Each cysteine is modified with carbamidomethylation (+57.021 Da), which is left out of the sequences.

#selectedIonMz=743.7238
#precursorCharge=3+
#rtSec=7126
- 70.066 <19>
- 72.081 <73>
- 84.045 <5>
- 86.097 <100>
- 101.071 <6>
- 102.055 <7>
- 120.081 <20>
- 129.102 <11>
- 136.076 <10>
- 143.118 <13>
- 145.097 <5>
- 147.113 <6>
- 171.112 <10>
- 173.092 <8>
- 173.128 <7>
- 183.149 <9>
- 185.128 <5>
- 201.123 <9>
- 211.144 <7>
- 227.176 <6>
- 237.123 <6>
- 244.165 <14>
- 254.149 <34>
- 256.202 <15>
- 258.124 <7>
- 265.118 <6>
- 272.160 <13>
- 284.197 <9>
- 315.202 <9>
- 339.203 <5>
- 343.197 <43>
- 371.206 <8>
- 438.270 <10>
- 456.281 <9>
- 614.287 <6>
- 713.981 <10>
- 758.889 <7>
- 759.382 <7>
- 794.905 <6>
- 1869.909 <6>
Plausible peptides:
#1 ATVAIWAPLSDYIITGHESGK - 0.90
PTMs: none
Formula: C102H157N25O31
Calculated monoisotopic mass: 2228.1477 Da
Error: +0.8 ppm
Backbone bonds with an ion: 7 of 20
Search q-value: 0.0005
From protein: Eukaryotic translation initiation factor 3 subunit I (TIF34, J9VEG9)
Location: 156-176
Order not shown by the fragments: A1-T2, W6-A7, P8-T15, G16-G20
Peak identities:
y(1) +K 147.113
y(6) 614.287
y(14)^2+ 758.889
b(2) +AT 173.092
b(3) +V 272.160
b(4) +A 343.197
b(5) +I 456.281
y(1)-H2O 129.102
b(3)-H2O 254.149
b(5)-H2O 438.270
a(2) 145.097
a(3) 244.165
a(4) 315.202
internal VA-CO 143.118
internal VA 171.112
internal TV-CO 173.128
internal PL-CO 183.149
internal AI 185.128
internal TV 201.123
internal PL 211.144
internal II 227.176
internal WA 258.124
internal VAI 284.197
internal AIW 371.206
P immonium 70.066
V immonium 72.081
E-H2O immonium 84.045
L/I immonium 86.097
E immonium 102.055
Y immonium 136.076

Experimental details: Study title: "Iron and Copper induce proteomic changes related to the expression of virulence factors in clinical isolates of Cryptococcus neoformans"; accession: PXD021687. Organism: Cryptococcus neoformans VNI. The study asks how combined iron and copper exposure changes the cytoplasmic proteome of two clinical isolates of Cryptococcus neoformans var. grubii VNI with high and low pathogenicity. Each isolate was grown in minimal medium with or without 50 µM iron plus 500 µM copper, in four biological replicates, and the conditions were compared by label-free quantitative proteomics. Proteins were subjected to digestion with trypsin. MS instrument: Q Exactive HF.